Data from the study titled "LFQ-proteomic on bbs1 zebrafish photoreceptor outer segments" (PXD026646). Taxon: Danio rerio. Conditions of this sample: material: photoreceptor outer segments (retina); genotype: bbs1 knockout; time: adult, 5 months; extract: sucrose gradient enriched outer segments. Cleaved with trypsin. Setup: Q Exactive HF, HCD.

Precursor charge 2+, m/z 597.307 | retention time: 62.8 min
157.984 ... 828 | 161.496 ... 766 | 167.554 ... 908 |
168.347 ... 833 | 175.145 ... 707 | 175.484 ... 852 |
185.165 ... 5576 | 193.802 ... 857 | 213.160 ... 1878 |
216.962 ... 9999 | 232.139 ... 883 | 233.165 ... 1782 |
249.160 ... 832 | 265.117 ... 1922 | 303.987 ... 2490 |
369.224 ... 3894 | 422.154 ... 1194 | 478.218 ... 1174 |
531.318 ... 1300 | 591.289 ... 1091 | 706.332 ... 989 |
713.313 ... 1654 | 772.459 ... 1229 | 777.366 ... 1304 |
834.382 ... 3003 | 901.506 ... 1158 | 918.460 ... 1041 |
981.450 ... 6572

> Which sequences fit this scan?
- LVFGADLSEDK | 99%

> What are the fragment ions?
a(2) 185.165; b(2) 213.160; y(4) 478.218; y(5) 591.289; y(6) 706.332; y(7) 777.366; y(8) 834.382; y(9) 981.450